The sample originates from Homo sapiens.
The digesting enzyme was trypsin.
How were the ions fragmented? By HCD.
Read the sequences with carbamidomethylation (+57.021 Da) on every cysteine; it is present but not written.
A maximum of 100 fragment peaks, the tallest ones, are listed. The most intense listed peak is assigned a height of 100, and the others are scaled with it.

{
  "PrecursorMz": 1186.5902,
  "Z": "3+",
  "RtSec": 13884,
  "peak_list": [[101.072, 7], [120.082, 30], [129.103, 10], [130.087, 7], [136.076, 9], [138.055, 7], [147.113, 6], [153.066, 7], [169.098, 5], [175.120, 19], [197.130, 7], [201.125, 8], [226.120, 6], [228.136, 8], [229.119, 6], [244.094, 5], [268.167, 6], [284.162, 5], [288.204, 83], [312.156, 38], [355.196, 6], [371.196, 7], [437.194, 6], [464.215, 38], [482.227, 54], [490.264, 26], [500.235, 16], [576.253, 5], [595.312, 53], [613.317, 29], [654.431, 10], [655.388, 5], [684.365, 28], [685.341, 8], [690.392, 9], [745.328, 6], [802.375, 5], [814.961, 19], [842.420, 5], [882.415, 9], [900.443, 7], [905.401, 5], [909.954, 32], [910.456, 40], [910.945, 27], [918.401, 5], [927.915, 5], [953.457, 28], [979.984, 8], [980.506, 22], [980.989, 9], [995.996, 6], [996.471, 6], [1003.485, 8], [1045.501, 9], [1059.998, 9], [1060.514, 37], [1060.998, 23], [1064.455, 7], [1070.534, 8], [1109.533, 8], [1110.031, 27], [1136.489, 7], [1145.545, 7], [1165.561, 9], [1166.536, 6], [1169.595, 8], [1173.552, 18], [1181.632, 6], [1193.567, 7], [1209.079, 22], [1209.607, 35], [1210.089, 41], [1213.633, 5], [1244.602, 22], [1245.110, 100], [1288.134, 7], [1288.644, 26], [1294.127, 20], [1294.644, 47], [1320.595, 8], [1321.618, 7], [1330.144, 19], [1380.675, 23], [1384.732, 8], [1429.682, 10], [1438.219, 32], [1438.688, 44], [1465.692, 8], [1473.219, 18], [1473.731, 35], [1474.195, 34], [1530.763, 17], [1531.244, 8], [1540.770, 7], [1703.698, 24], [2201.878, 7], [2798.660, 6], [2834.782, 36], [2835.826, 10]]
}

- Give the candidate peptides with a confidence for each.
  * [-17.0265]-QISSTLADTAVAAQVNGEPYDLERPLETDSDLR, probability 99%

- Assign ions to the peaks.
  {"288.204": "y2", "482.227": "b5-H2O", "595.312": "b6-H2O", "910.456": "y15 2+ 13C", "312.156": "b3", "1473.731": "y27 2+ 13C", "909.954": "y15 2+", "613.317": "b6", "684.365": "b7", "953.457": "b10-H2O", "490.264": "y4", "1209.079": "y21 2+", "1244.602": "y22 2+", "1294.127": "y23 2+", "175.120": "y1", "1173.552": "y20 2+", "1473.219": "y27 2+", "500.235": "b5", "1059.998": "y18 2+", "882.415": "b9-H2O", "136.076": "imm(Y)", "1045.501": "y9", "1109.533": "y19 2+", "1070.534": "b11", "900.443": "b9", "197.130": "a2", "101.072": "imm(Q)", "1540.770": "y13-H2O", "284.162": "a3"}

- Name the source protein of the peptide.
  Threonine--tRNA ligase, mitochondrial (TARS2, Q9BW92), residues 86 to 118.

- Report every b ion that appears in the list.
  b3, b5, b6, b7, b9 and b11.

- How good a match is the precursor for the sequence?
  The calculated m/z is 1186.5796, so the error is +8.9 ppm.